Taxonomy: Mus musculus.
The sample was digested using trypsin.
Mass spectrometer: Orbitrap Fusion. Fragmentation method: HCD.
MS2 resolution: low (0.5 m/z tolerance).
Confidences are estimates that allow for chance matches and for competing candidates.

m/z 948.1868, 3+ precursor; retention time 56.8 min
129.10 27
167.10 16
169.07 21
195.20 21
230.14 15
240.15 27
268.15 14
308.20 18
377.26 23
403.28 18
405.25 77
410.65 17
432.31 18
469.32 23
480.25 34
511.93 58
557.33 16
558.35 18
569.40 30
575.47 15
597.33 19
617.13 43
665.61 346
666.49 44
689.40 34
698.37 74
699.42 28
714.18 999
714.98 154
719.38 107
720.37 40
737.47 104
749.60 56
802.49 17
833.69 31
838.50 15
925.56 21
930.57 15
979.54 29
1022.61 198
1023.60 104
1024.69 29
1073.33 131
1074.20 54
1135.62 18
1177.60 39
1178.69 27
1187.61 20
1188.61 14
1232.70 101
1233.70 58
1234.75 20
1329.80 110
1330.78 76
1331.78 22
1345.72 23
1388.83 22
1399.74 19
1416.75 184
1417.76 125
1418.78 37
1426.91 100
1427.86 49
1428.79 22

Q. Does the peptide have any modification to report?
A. No modifications to list.

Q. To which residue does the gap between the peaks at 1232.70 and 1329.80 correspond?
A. The interval measures 97.10 and matches proline (P), residue mass 97.05.

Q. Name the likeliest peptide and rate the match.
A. TKPSNGLPPSPTPAAPPPLPSTPAPPVTR
Estimated probability: 99%

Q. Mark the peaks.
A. {"y14^2+": 714.18, "y13^2+": 665.61, "y10": 1022.61, "b15": 1416.75, "y22^2+": 1073.33, "b15 13C": 1417.76, "y13": 1329.80, "y7-H2O": 719.38, "y10 13C": 1023.60, "y7": 737.47, "y12": 1232.70, "y14": 1426.91, "y13 13C": 1330.78, "b7": 698.37, "y10^2+": 511.93, "y12 13C": 1233.70, "y15^2+": 749.60, "y14 13C": 1427.86, "y7-H2O 13C": 720.37, "b12": 1177.60, "y17^2+": 833.69, "y5": 569.40, "b10": 979.54, "b7 13C": 699.42, "b12 13C": 1178.69, "b14": 1345.72, "y9": 925.56, "y11": 1135.62, "y8": 838.50, "b2": 230.14}

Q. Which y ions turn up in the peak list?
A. y5, y7, y8, y9, y10, y11, y12, y13, y14, y15, y17 and y22.

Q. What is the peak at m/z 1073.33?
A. The ion y22^2+ accounts for m/z 1073.33: the last 22 residues (PPSPTPAAPPPLPSTPAPPVTR), charge 2+.